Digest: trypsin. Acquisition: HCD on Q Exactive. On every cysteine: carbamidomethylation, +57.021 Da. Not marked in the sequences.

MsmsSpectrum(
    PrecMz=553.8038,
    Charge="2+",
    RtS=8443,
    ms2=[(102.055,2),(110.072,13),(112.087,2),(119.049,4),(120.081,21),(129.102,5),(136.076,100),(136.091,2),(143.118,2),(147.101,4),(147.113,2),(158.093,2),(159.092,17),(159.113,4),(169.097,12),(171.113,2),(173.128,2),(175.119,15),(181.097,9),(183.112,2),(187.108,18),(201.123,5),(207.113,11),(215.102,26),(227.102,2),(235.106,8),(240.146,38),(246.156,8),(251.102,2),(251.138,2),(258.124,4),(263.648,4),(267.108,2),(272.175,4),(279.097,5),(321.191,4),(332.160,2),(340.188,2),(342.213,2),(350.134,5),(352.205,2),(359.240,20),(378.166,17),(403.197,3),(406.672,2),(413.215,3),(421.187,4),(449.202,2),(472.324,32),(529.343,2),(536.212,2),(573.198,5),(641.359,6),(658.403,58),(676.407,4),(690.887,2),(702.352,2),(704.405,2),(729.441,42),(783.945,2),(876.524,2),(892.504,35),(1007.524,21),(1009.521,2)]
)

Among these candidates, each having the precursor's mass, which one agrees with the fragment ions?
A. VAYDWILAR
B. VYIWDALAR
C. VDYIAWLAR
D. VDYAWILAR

D

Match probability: 99%
Peak annotations: 112.087 Imm-R-NH3; 136.076 Imm-Y; 158.093 y1-NH3+; 159.092 Imm-W; 175.119 y1+; 187.108 a2+; 207.113 YA-CO internal; 215.102 b2+; 235.106 YA internal; 246.156 y2+; 251.102 DY-CO internal; 258.124 AW internal; 279.097 DY internal; 321.191 y5-NH3++; 342.213 y3-NH3+; 350.134 DYA internal; 359.240 y3+; 378.166 b3+; 421.187 YAW internal; 449.202 b4+; 472.324 y4+; 536.212 DYAW internal; 658.403 y5+; 729.441 y6+; 892.504 y7+; 1007.524 y8+